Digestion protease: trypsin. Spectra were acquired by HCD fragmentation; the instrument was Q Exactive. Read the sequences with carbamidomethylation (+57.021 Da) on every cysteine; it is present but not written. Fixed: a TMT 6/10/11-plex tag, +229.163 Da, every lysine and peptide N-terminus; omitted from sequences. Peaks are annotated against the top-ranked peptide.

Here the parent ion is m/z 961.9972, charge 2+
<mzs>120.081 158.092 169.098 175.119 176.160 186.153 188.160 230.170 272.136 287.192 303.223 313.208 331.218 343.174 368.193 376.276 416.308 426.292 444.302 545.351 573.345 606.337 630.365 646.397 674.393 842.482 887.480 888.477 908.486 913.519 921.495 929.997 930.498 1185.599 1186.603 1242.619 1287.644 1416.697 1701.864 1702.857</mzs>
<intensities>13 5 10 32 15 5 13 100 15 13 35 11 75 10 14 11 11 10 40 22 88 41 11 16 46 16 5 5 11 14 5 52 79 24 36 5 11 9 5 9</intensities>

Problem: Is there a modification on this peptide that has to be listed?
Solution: Yes. Modification list: oxidation on M9.

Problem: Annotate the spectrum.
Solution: y1 at 175.119, y5 at 606.337, b1 at 331.218, b2 at 444.302, b3 at 573.345, b4 at 674.393, b6 at 842.482, b7 at 913.519, y1-NH3 at 158.092, y2-NH3 at 272.136, y11-CH4SO at 1185.599, b2-H2O at 426.292, a1 at 303.223, a2 at 416.308, a3 at 545.351, a4 at 646.397, prec-CH4SO²⁺ at 929.997, PA internal at 169.098, PAAQ internal at 368.193, imm F at 120.081, tag ion at 230.170, prec-CH4SO²⁺ isotope at 930.498

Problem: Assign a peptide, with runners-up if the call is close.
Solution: TLETPAAQM[Oxidation]EGFLNR (very strong, 99%)

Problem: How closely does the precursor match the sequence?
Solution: The deviation from the calculated m/z of 961.9958 is +1.5 ppm.

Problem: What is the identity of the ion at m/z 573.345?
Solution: The peak at m/z 573.345 is the ion b3, which here means the first 3 residues (TLE), charge 1+.

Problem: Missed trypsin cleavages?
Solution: Count: 0.